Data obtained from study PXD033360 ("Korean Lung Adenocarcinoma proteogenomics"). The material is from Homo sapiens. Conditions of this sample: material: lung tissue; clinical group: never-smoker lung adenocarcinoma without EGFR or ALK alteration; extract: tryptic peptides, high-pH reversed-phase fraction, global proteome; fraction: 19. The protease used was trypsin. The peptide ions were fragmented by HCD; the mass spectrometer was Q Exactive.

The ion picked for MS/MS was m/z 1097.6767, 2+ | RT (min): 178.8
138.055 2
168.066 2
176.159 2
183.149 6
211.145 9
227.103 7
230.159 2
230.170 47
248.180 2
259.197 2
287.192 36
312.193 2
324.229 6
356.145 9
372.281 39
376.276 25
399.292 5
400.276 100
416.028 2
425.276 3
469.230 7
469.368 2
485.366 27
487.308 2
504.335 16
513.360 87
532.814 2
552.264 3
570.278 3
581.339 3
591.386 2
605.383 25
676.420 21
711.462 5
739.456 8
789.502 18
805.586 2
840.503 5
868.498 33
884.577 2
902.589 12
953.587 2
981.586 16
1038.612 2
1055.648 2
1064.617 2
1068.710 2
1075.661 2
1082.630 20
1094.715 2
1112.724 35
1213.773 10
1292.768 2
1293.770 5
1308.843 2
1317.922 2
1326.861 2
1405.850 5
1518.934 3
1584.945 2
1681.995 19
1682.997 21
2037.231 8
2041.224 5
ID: [+229.1629]-GLLPEELTPLILATQK[+229.1629], 99%
Mods: a TMT 6/10/11-plex tag on the N-terminus and a TMT 6/10/11-plex tag on K16
Chemical formula: C96[13C]8H178N20[15N]2O28
Calculated mass: 2193.3390 Da
Error: -0.1 ppm
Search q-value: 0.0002
Protein match: Electron transfer flavoprotein subunit alpha, mitochondrial (ETFA, P13804)
Protein positions: 86-101
Precursor neutral mass: 2193.339 Da
Order taken from the database: P9-L10
Peak annotations: 183.15 int. LP-CO, 211.15 int. LP, 227.10 int. PE, 230.17 intact tag, 259.20 a1, 287.19 b1, 312.19 int. LTP, 324.23 int. LLP, 356.15 int. PEE, 372.28 a2, 376.28 y1, 400.28 b2, 425.28 int. LTPL, 469.23 int. LPEE, 485.37 a3, 487.31 y2-NH3, 504.34 y2, 513.36 b3, 570.28 int. PEELT, 605.38 y3, 676.42 y4, 711.46 a5, 739.46 b5, 789.50 y5, 840.50 a6, 868.50 b6, 884.58 y6-H2O, 902.59 y6, 953.59 a7, 981.59 b7, 1064.62 b8-H2O, 1082.63 b8, 1094.72 y8-H2O, 1112.72 y8, 1213.77 y9, 1292.77 b10, 1308.84 y10-H2O, 1326.86 y10, 1405.85 b11, 1518.93 b12, 1584.95 y12, 1682.00 y13, 1683.00 y13 M+1